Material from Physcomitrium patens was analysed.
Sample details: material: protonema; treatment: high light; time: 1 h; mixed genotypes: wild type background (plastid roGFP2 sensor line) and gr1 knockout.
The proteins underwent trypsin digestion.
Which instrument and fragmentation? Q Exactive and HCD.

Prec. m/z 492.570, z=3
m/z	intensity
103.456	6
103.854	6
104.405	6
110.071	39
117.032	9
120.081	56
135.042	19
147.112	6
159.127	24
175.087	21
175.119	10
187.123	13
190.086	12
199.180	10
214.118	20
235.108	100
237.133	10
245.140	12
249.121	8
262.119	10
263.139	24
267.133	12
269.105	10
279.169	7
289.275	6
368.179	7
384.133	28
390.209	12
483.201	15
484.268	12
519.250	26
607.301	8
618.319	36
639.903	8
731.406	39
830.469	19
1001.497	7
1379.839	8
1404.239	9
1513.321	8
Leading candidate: DFDMHVIVETNR, probability 99%
Modifications: none | Molecular formula: C63H98N18O21S | Backbone bonds with an ion: 8 of 11 | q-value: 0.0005 | Precursor neutral mass: 1474.688 Da | Order not shown by the fragments: D1-F2, D3-M4, T10-N11
Interpreted peaks:
175.12: y1
390.21: y3
519.25: y4
618.32: y5
731.41: y6
830.47: y7
484.27: y8^2+
607.30: y10^2+
235.11: a2
237.13: int HV
269.11: int MH
384.13: int DMH
483.20: int DMHV
110.07: imm(H)
120.08: imm(F)